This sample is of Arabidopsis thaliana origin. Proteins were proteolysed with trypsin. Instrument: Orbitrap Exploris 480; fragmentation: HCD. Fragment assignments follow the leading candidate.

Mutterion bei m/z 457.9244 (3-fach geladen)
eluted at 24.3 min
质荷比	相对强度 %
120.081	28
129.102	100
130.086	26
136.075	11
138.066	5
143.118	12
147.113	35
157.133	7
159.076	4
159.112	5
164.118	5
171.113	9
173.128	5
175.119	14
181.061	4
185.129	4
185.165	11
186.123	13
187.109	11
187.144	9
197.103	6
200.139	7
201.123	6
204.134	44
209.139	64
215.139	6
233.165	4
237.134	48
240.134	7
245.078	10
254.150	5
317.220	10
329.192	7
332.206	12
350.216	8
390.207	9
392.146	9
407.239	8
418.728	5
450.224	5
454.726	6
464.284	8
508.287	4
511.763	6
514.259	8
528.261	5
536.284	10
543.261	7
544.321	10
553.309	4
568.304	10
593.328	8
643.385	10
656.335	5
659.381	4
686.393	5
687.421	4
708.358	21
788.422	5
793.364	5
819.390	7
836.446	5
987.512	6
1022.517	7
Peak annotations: y1 +R at 175.119; y6 at 659.381; y7 +E at 788.422; y9 +AQ at 987.512; b2 +VA at 171.113; y8-NH3^2 at 450.224; b3-H2O at 254.150; a2 at 143.118
Best candidate: VATIAQEEGLGKR [high, 90%]
Modified residues: none; Formula: C58H102N18O20; Calculated monoisotopic mass: 1370.7518 Da; Mass error: -0.3 ppm; Matched intensity: 8%; Bonds covered: 5 of 12; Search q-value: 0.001; Protein: Glycerol-3-phosphate dehydrogenase SDP6, mitochondrial (SDP6, Q9SS48); Location: 525-537; Protein's organism: Arabidopsis thaliana; Observed mass: 1370.751 Da; Residues whose order the peaks leave open: V1-A2, T3-I4, A5-Q6, E8-K12
Further peaks fit a co-eluting peptide: HVIGEKDEFIGK (3+, m/z 457.91): y1 at 147.113; y2 at 204.134; b2 at 237.134; b3 at 350.216; b4 at 407.239; y4 at 464.284; b5 at 536.284; y5 at 593.328; y6 at 708.358; y7 at 836.446; y9 at 1022.517